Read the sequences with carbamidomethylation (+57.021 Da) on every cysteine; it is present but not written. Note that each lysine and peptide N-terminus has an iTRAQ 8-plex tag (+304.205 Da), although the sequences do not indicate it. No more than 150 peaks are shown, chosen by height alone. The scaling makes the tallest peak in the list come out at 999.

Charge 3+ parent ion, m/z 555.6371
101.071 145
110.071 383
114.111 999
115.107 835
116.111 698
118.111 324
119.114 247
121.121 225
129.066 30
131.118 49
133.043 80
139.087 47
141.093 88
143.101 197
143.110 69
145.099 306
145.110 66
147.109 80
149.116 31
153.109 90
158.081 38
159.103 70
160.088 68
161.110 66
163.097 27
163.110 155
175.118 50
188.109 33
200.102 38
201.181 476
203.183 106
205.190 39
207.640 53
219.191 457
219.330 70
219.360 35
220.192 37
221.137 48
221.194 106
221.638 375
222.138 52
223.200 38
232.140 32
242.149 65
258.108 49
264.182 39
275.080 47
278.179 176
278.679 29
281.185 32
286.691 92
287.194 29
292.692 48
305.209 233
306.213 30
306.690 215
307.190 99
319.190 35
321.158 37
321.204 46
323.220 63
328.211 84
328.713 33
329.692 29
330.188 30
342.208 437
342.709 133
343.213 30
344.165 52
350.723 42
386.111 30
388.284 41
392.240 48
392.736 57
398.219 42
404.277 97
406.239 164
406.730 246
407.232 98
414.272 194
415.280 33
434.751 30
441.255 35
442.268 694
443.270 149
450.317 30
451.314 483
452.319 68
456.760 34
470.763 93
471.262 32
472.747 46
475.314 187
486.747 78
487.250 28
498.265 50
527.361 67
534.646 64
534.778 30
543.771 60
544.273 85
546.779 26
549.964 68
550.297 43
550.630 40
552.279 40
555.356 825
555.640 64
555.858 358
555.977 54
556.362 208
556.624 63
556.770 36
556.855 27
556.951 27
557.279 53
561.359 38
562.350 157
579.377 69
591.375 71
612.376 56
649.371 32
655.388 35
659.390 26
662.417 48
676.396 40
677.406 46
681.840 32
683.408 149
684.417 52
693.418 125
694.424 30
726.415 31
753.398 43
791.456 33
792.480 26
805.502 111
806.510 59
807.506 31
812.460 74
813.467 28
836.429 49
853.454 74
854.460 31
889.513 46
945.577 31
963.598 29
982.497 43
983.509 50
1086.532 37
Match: HLQECNQK (very strong)
Modifications: only the fixed ones
Mass error: -1.8 ppm
Intensity explained: 52%
Backbone bonds with an ion: 7 of 7
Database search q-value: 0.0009
Labelled peaks: 451.314 y1 +K; 579.377 y2 +Q; 693.418 y3 +N; 853.454 y4 +C; 982.497 y5 +E; 442.268 b1 +H; 221.638 b1++; 278.179 b2++ +L; 683.408 b3 +Q; 342.208 b3++; 812.460 b4 +E; 406.730 b4++; 486.747 b5++ +C; 1086.532 b6 +N; 543.771 b6++; 562.350 y2-NH3; 676.396 y3-NH3; 836.429 y4-NH3; 546.779 y6-H2O++; 398.219 b4-NH3++; 414.272 a1; 527.361 a2; 549.964 precursor-NH3+++; 555.640 precursor+++; 101.071 Imm-Q; 110.071 Imm-H; 133.043 Imm-C(cam); 114.111 reporter; 115.107 reporter; 116.111 reporter; 118.111 reporter; 119.114 reporter; 121.121 reporter; 222.138 b1++ iso1; 278.679 b2++ iso1; 342.709 b3++ iso1; 343.213 b3++ iso2; 407.232 b4++ iso1; 443.270 b1 iso1; 452.319 y1 iso1; 487.250 b5++ iso1; 550.297 precursor-NH3+++ iso1; 550.630 precursor-NH3+++ iso2; 555.977 precursor+++ iso1; 684.417 b3 iso1; 694.424 y3 iso1; 813.467 b4 iso1; 854.460 y4 iso1; 983.509 y5 iso1

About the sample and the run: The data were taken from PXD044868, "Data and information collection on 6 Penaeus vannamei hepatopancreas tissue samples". The material is from Penaeus vannamei. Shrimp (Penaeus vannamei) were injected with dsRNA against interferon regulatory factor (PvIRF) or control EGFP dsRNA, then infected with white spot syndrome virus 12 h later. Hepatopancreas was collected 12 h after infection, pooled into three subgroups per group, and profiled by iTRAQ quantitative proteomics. enzyme=trypsin. Measurements were performed with Q Exactive HF as the instrument.